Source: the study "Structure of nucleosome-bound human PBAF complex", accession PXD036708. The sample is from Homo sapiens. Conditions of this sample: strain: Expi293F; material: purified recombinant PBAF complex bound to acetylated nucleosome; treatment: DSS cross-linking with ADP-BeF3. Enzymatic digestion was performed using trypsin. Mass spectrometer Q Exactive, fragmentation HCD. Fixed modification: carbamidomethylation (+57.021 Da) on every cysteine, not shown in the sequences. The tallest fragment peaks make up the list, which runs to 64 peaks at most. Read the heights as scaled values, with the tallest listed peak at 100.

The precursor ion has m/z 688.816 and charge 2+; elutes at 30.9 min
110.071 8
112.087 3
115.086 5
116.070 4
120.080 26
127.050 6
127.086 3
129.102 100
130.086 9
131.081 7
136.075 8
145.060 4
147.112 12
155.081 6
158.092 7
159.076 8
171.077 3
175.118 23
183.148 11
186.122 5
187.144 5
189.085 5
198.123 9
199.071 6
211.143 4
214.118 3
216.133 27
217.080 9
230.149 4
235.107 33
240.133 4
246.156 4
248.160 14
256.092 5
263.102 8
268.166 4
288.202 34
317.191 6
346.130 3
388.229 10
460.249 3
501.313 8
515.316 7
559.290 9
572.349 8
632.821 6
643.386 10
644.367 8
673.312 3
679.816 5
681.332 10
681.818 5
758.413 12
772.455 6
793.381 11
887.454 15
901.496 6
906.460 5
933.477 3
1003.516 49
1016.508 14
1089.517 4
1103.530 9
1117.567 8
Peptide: GSESEEDAALAAAR, confident, 99%
Modified residues: none
Chemical formula: C54H89N17O25
Backbone bonds with an ion: 11 of 13
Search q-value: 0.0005
From protein: Protein polybromo-1 (PBRM1, Q86U86)
Residues: 352-365
Precursor neutral mass: 1375.617 Da
Peak identities: 112.087 = immonium R-NH3, 127.050 = b2-H2O, 145.060 = b2, 158.092 = y1-NH3, 175.118 = y1, 214.118 = int. AAA, 246.156 = y2, 256.092 = b3-H2O, 317.191 = y3, 388.229 = y4, 501.313 = y5, 572.349 = y6, 643.386 = y7, 679.816 = parent-H2O++, 758.413 = y8, 887.454 = y9, 1103.530 = y11